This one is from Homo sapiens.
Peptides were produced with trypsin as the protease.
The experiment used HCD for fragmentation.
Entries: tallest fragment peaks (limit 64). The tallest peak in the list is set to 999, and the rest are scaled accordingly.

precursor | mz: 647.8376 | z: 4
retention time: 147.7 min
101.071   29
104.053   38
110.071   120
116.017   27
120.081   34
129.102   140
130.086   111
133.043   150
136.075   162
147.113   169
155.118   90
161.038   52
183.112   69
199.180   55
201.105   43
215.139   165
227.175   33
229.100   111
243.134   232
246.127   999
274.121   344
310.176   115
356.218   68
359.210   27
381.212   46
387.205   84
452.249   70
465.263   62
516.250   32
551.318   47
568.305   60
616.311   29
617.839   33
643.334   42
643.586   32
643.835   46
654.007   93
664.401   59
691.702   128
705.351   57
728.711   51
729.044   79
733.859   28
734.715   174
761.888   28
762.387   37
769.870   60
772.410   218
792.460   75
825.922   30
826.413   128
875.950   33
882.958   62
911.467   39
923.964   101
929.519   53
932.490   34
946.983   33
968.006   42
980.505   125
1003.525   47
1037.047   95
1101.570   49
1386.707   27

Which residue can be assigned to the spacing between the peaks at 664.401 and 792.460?
The interval measures 128.059 and matches glutamine (Q), residue mass 128.059.

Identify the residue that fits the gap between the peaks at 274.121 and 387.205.
Observed 113.084, residue mass 113.084, matched to leucine or isoleucine (L/I).

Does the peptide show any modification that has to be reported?
Reportable modification: yes; carbamidomethylation on C1.

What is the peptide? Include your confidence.
C(+57.02)LIEILASRTNEQMHQLVAAYK, 0.99

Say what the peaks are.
[(101.071, "immonium Q"), (104.053, "immonium M"), (110.071, "immonium H"), (129.102, "y1-H2O"), (130.086, "y1-NH3"), (133.043, "a1"), (136.075, "immonium Y"), (147.113, "y1"), (199.180, "internal LI-CO"), (215.139, "internal IE-CO"), (227.175, "internal LI"), (243.134, "internal IE"), (246.127, "a2"), (274.121, "b2"), (310.176, "y2"), (356.218, "internal LIE"), (359.210, "a3"), (381.212, "y3"), (387.205, "b3"), (452.249, "y4"), (465.263, "y8(2+)"), (516.250, "b4"), (551.318, "y5"), (616.311, "y16(3+)"), (643.334, "prec-H2O(4+)"), (643.586, "prec-NH3(4+)"), (643.835, "prec-NH3(4+) isotope"), (654.007, "y17(3+)"), (664.401, "y6"), (691.702, "y18(3+)"), (734.715, "y19(3+)"), (772.410, "y20(3+)"), (792.460, "y7"), (923.964, "y16(2+)"), (929.519, "y8"), (980.505, "y17(2+)"), (1037.047, "y18(2+)"), (1101.570, "y19(2+)")]